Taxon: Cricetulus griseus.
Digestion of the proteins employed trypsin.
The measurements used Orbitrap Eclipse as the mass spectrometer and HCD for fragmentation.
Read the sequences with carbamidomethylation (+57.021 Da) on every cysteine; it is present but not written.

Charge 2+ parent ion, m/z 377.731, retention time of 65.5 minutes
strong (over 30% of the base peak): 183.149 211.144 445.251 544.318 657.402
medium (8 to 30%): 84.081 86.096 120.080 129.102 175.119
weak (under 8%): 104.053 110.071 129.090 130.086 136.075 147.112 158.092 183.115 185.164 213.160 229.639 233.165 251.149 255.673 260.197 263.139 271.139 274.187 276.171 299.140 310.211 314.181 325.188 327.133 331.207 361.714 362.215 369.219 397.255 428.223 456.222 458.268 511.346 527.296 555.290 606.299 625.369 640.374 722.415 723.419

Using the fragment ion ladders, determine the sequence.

Charge 2+ and m/z 377.731 put the neutral mass of the precursor at 753.447 Da.

Here is the y series, read from the C-terminus and starting from water plus a proton (19.018):
y1 175.119: +156.101 = R
y2 274.187: +99.068 = V
y3 331.207: +57.020 = G
y4 445.251: +114.044 = N
y5 544.318: +99.067 = V
y6 657.402: +113.084 = L/I
From the final y ion to the whole peptide (MH+): 97.05 = P

b ions, from the N-terminus, starting at a proton (1.007):
b2 211.144: +210.137 = a gap consistent with L/I + P
b3 310.211: +99.067 = V

The peptide assignment is PLVNGVR, for which the calculated mass is 753.450 Da. The ladders do not distinguish L from I.

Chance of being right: 0.99
Fragment ions:
y5+	544.318
a2+	183.149
y6+	657.402
b2+	211.144
y4+	445.251
L/I immonium	86.096
y1+	175.119
y3+	331.207
b3+	310.211
y5-NH3+	527.296
y4-NH3+	428.223
y1-NH3+	158.092
internal LV-CO	185.164
y6-NH3+	640.374
y3-NH3+	314.181
internal VNG	271.139
internal LV	213.160
parent-NH3++	369.219
y2+	274.187